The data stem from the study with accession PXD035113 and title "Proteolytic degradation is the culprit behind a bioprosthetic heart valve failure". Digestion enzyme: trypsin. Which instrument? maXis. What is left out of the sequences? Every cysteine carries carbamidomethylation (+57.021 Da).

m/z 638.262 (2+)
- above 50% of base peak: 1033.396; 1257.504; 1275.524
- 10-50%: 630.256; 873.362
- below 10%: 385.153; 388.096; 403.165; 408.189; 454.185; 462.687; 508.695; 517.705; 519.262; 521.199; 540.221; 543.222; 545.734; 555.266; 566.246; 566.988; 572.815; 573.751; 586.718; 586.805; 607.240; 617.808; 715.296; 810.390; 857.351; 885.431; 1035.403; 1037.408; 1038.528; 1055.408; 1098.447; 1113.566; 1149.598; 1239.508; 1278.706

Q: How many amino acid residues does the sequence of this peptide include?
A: Length: 10 residues.

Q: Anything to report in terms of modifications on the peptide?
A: No, there is none to report.

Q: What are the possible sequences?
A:
  ELCSACHNER [0.99]

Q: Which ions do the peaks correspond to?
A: 1275.524 precursor+; 1033.396 y8+; 873.362 y7+; 508.695 y8-NH3++; 555.266 y4+; 573.751 y9++; 385.153 b3-H2O+; 715.296 y5+; 403.165 b3+; 543.222 b5-H2O+

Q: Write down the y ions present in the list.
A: y4, y5, y7, y8 and y9.

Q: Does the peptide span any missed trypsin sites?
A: No missed cleavages.

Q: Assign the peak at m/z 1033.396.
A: Assignment for m/z 1033.396: y8+, i.e. the last 8 residues (CSACHNER), charge 1+.

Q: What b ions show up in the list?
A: b3.